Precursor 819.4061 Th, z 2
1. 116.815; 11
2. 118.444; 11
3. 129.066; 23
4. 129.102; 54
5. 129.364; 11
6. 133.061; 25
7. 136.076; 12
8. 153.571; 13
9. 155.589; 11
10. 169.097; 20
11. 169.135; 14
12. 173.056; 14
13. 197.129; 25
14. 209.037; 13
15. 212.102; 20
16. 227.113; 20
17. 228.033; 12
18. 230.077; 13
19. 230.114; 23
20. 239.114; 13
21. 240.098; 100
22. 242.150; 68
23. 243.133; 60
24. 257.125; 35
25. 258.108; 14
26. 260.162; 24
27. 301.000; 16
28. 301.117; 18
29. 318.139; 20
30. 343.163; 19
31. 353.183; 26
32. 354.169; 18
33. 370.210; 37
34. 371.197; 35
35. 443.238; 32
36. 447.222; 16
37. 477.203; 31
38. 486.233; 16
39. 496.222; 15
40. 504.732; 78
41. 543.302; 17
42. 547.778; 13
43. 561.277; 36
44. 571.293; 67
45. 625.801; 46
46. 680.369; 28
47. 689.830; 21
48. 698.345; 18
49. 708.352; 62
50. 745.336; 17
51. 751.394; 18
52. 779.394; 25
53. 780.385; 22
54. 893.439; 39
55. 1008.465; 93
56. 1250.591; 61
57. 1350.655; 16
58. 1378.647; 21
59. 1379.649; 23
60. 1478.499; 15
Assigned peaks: y2 +QL at 260.162; b4 at 443.238; b5 +Q at 571.293; b6 +H at 708.352; b7 +A at 779.394; b8 +N at 893.439; b8(2+) at 447.222; b9 +D at 1008.465; b9(2+) at 504.732; b10(2+) +L at 561.277; b11 +E at 1250.591; b11(2+) at 625.801; b12 +Q at 1378.647; b12(2+) at 689.830; y2-H2O at 242.150; y2-NH3 at 243.133; y3-H2O at 370.210; y3-NH3 at 371.197; b2-NH3 at 227.113; b9-NH3(2+) at 496.222; b13-NH3(2+) at 745.336; a5 at 543.302; a7 at 751.394; a12 at 1350.655; internal-ND at 230.077; internal-EQ-CO at 230.114; internal-EQ-H2O at 240.098; internal-QQ at 257.125; internal-EQ at 258.108; internal-AND at 301.117; internal-NDL at 343.163; b12 isotope at 1379.649
Likeliest peptide: SRAQQHANDLEQQL
Confidence: 99%
Elemental formula: C66H108N24O25 | Theoretical neutral mass: 1636.7917 Da | Matched intensity: 69% | Bonds covered: 9 of 13 | From protein: Putative Outer membrane protein, OmpA/MotB family (NITMOv2_0198, A0A0K2G6R5) | Residues: 121-134 | Species: Nitrospira moscoviensis

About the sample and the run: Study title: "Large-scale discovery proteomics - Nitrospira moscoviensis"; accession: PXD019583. Sampled organism(s): Nitrospira moscoviensis. Soluble proteins: bead/sonication lysis, TCA precipitation, urea, DTT/IAM, trypsin, high pH RP fractionation (8 fractions). Membranes: French press, ultracentrifugation, DDM solubilisation, LysC/trypsin/chymotrypsin digests, Oasis HLB. Nano-LC DDA on Q Exactive Plus, duplicate injections. Sample details: strain: M-1; genome: NZ_CP011801.1; material: cells; medium: NOB mineral salts medium with nitrite; setting: membrane bioreactor, steady state; extract: membrane protein fraction (DDM solubilised). For digestion, chymotrypsin was used.